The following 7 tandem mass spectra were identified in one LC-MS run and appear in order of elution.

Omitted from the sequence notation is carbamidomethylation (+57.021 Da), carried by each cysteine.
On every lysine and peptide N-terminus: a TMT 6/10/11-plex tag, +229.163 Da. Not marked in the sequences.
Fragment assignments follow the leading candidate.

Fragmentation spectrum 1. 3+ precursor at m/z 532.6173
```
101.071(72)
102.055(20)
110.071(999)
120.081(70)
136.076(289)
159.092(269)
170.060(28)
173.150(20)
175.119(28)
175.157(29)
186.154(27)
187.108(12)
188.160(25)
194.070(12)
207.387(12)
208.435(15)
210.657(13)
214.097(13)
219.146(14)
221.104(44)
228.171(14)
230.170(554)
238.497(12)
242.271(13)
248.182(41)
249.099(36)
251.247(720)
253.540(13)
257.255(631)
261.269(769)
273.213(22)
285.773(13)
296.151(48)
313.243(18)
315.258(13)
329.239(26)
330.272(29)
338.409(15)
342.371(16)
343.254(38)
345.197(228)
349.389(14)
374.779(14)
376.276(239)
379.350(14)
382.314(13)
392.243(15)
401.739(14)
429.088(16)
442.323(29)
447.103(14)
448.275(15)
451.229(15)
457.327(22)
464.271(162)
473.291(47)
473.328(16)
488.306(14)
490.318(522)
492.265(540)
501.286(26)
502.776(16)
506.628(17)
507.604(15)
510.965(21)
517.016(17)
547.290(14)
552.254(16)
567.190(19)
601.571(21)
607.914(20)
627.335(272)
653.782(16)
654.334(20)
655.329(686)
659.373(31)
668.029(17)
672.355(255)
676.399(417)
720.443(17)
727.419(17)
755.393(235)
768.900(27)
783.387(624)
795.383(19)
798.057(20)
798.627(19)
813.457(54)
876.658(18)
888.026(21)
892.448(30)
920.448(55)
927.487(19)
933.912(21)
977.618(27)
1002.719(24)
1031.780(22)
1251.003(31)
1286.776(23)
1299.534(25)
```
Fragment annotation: 376.276 is y1; 490.318 is y2; 676.399 is y3; 813.457 is y4; 345.197 is b1; 492.265 is b2; 655.329 is b3; 783.387 is b4; 920.448 is b5; 473.291 is y2-NH3; 659.373 is y3-NH3; 464.271 is a2; 627.335 is a3; 755.393 is a4; 892.448 is a5; 101.071 is immonium Q; 110.071 is immonium H; 120.081 is immonium F; 136.076 is immonium Y; 159.092 is immonium W; 230.170 is whole tag
Interpretation: DFYQHWNK
Match probability: 0.99
Calculated monoisotopic mass: 1594.8298 Da
Intensity explained: 62%
Bonds covered: 7 of 7
Precursor neutral mass: 1594.830 Da

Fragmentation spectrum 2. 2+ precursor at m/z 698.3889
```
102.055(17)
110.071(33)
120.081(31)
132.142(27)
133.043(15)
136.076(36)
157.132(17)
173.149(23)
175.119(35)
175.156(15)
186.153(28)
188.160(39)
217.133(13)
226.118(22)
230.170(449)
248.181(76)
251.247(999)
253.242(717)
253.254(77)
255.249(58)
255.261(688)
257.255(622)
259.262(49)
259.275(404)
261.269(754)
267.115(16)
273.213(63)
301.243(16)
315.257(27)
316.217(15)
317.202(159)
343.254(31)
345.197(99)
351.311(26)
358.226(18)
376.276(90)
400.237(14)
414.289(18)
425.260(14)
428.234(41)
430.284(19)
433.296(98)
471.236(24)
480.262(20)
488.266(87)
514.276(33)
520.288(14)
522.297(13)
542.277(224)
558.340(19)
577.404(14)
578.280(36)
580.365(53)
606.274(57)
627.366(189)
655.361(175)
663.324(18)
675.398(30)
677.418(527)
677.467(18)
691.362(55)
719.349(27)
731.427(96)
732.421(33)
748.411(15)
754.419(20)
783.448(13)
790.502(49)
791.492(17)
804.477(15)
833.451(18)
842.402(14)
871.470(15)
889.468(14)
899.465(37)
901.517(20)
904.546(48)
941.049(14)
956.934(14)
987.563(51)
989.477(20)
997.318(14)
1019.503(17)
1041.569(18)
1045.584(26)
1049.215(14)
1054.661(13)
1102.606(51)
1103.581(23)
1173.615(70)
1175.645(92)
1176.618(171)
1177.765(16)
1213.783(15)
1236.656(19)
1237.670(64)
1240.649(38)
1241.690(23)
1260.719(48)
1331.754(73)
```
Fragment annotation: 376.276 is y1; 433.296 is y2; 580.365 is y3; 677.418 is y4; 790.502 is y5; 904.546 is y6; 345.197 is b1; 606.274 is b3; 428.234 is b2-CH4SO; 542.277 is b3-CH4SO; 655.361 is b4-CH4SO; 317.202 is a1; 578.280 is a3; 120.081 is immonium F; 230.170 is whole tag
Interpretation: DM[+15.9949]NLPFGK
Match probability: 0.90
Calculated monoisotopic mass: 1394.7634 Da
Intensity explained: 24%
Bonds covered: 7 of 7
Precursor neutral mass: 1394.763 Da

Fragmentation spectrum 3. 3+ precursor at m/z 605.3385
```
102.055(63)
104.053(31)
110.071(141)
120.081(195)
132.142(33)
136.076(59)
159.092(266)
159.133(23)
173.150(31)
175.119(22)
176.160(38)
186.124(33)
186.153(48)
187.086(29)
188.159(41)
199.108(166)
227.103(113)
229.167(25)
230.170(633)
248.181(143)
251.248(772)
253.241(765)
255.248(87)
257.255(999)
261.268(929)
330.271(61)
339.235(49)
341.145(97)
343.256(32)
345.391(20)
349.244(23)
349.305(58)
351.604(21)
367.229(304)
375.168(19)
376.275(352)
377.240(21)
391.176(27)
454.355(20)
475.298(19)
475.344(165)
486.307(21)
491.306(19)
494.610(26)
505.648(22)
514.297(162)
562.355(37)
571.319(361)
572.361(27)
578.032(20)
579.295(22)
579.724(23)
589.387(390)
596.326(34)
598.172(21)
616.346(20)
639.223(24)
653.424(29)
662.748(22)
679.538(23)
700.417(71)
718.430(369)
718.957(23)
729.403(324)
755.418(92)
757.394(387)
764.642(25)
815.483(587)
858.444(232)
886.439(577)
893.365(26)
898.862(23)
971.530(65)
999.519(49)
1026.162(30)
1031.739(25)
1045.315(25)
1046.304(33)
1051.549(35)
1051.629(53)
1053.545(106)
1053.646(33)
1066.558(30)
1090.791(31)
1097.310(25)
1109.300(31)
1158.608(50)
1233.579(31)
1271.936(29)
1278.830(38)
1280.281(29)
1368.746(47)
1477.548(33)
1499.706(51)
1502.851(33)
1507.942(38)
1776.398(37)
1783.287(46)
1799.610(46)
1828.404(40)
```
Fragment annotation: 376.275 is y1; 475.344 is y2; 589.387 is y3; 718.430 is y4; 815.483 is y5; 367.229 is b1; 514.297 is b2; 571.319 is b3; 757.394 is b4; 886.439 is b5; 999.519 is b6; 572.361 is y3-NH3; 700.417 is y4-H2O; 339.235 is a1; 486.307 is a2; 729.403 is a4; 858.444 is a5; 971.530 is a6; 341.145 is internal-PEN; 391.176 is internal-FGW; 102.055 is immonium E; 110.071 is immonium H; 120.081 is immonium F; 159.092 is immonium W; 230.170 is whole tag
Interpretation: HFGWEIPENVK
Match probability: 0.99
Calculated monoisotopic mass: 1812.9928 Da
Intensity explained: 49%
Bonds covered: 10 of 10
Precursor neutral mass: 1812.994 Da

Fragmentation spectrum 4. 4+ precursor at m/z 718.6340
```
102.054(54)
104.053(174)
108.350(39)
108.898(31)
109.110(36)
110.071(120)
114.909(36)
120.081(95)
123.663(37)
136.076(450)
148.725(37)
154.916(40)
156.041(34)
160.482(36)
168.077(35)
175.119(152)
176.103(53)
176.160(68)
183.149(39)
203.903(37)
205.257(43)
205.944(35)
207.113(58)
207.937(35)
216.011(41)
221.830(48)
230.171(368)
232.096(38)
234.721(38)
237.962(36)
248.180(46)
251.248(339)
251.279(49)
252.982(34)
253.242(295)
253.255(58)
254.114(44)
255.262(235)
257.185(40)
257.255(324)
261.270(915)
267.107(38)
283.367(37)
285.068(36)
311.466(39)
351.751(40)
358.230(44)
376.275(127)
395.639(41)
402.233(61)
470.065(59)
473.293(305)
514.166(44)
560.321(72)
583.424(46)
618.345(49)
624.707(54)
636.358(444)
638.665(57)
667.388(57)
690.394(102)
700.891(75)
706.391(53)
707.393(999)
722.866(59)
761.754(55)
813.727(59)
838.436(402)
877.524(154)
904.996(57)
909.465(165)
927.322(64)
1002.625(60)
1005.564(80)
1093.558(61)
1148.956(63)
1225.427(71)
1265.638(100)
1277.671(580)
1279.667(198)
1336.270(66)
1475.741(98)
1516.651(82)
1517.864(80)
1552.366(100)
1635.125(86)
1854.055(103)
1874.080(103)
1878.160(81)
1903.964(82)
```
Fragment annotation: 175.119 is y1; 667.388 is y5; 877.524 is y7; 473.293 is b3; 636.358 is b4; 707.393 is b5; 838.436 is b6; 909.465 is b7; 618.345 is b4-H2O; 560.321 is internal-SDK; 102.054 is immonium E; 104.053 is immonium M; 110.071 is immonium H; 120.081 is immonium F; 136.076 is immonium Y; 230.171 is whole tag
Interpretation: AATYAMAYESFSDKPIHEILR
Match probability: 0.90
Calculated monoisotopic mass: 2870.5042 Da
Intensity explained: 38%
Bonds covered: 8 of 20
Precursor neutral mass: 2870.507 Da

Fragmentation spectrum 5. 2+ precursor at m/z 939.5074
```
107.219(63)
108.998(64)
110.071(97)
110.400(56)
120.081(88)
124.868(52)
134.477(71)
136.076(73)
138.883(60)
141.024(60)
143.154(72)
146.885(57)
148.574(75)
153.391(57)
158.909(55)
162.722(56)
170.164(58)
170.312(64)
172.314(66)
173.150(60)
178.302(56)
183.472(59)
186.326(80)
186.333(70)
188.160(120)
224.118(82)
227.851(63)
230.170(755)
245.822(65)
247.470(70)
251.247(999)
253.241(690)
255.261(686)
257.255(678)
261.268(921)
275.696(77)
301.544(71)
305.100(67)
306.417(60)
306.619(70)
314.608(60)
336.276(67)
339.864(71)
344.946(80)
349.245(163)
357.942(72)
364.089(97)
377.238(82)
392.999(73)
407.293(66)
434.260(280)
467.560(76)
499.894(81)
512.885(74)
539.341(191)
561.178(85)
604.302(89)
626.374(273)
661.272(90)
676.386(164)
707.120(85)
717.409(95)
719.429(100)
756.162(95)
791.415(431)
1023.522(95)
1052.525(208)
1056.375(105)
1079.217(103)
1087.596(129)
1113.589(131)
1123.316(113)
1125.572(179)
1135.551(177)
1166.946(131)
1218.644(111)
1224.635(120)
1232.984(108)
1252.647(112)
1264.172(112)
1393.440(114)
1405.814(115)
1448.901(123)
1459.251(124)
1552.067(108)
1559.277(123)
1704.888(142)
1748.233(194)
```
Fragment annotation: 539.341 is y2; 626.374 is y3; 1087.596 is y7; 377.238 is b1; 434.260 is b2; 676.386 is b4; 791.415 is b5; 1052.525 is b7; 1252.647 is b9; 1135.551 is b8-H2O; 349.245 is a1; 120.081 is immonium F; 136.076 is immonium Y; 230.170 is whole tag
Interpretation: FGIEDFNTVSYK
Match probability: 0.99
Calculated monoisotopic mass: 1876.9977 Da
Intensity explained: 24%
Bonds covered: 7 of 11
Precursor neutral mass: 1877.000 Da

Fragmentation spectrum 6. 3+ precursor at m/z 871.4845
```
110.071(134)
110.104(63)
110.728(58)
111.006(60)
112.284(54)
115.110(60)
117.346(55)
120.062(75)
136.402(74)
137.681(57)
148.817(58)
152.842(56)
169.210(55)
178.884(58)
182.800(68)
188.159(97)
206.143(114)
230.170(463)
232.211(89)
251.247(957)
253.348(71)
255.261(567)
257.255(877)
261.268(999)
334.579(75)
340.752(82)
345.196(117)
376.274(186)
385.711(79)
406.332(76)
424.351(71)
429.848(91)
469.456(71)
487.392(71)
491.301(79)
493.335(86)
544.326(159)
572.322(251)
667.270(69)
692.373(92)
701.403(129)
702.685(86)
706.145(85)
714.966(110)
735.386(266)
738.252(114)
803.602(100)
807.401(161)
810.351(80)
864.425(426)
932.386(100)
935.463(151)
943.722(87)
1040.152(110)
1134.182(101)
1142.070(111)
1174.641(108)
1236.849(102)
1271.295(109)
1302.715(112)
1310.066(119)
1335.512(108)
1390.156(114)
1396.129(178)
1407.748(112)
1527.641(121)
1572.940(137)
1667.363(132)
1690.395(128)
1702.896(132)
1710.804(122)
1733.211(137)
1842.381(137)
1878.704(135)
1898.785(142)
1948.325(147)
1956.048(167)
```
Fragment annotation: 376.274 is y1; 491.301 is y2; 692.373 is y4; 807.401 is y5; 345.196 is b1; 572.322 is b3; 735.386 is b4; 864.425 is b5; 935.463 is b6; 544.326 is a3; 230.170 is whole tag
Interpretation: DNLYEAISTVLKDSNDK
Match probability: 0.99
Calculated monoisotopic mass: 2611.4313 Da
Intensity explained: 20%
Bonds covered: 9 of 16
Precursor neutral mass: 2611.432 Da

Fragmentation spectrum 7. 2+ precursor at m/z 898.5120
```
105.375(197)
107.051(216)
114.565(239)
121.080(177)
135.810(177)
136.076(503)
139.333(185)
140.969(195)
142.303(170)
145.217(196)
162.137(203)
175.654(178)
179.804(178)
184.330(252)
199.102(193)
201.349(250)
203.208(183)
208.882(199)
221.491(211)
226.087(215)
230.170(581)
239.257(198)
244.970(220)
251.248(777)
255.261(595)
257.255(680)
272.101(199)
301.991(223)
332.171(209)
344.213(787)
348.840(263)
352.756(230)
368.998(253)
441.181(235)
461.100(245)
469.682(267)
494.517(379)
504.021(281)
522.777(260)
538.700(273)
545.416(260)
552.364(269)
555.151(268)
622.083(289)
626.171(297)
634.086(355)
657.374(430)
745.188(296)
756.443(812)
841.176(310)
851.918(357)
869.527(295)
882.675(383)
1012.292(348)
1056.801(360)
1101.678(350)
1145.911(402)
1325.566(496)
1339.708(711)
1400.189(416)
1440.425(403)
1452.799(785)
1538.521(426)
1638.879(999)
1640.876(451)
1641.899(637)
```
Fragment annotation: 1339.708 is y11; 1452.799 is y12; 344.213 is b1; 657.374 is b4; 756.443 is b5; 869.527 is b6; 136.076 is immonium Y; 230.170 is whole tag
Interpretation: NIAEVLLYYEIAR
Match probability: 0.90
Calculated monoisotopic mass: 1795.0083 Da
Intensity explained: 21%
Bonds covered: 5 of 12
Precursor neutral mass: 1795.009 Da

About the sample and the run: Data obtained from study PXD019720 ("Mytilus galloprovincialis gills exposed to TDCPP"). Organism: Mytilus galloprovincialis. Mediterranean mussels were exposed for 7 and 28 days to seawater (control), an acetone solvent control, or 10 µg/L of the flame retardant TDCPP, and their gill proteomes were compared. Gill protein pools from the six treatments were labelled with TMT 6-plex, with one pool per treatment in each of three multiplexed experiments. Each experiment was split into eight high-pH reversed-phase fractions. The protease used was trypsin. Instrument = LTQ Orbitrap Elite.